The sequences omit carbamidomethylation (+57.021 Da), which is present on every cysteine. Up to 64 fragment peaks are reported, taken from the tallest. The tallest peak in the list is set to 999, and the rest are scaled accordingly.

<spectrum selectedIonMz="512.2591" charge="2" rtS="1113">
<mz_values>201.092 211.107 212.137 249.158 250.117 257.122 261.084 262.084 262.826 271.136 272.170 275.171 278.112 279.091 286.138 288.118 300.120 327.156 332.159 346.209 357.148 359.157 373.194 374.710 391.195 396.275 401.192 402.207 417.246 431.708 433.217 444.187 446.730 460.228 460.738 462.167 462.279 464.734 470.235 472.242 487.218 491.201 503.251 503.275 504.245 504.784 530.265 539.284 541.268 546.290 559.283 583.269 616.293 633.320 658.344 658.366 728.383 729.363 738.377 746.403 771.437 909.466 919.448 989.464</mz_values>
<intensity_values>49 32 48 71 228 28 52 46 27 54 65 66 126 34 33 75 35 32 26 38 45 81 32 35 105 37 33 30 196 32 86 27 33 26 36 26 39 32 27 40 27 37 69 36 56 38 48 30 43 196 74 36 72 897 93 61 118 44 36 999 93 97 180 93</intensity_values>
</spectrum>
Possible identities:
1. NYLSEAAQK - 99%
Modified residues: none
Error: +0.4 ppm
Explained intensity: 59%
Cleavages seen: 7 of 8
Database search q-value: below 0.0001
From protein: Two-component response regulator (CCNA_01208, A0A0H3C6S3)
Residues: 174-182
Protein's organism: Caulobacter vibrioides
Measured neutral mass: 1022.504 Da
Assigned peaks: 275.171 y2 +QK; 346.209 y3 +A; 417.246 y4 +A; 546.290 y5 +E; 633.320 y6 +S; 746.403 y7 +L; 909.466 y8 +Y; 278.112 b2 +NY; 391.195 b3 +L; 616.293 y6-NH3; 261.084 b2-NH3; 250.117 a2; 503.251 p-H2O 2+; 288.118 internal-SEA; 359.157 internal-SEAA

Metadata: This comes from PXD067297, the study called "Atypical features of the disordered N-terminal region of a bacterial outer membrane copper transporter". The sample originates from Caulobacter vibrioides NA1000. Conditions of this sample: strain: NA1000; medium: PYE. The digest was prepared with trypsin. The experiment used timsTOF Pro as its mass spectrometer.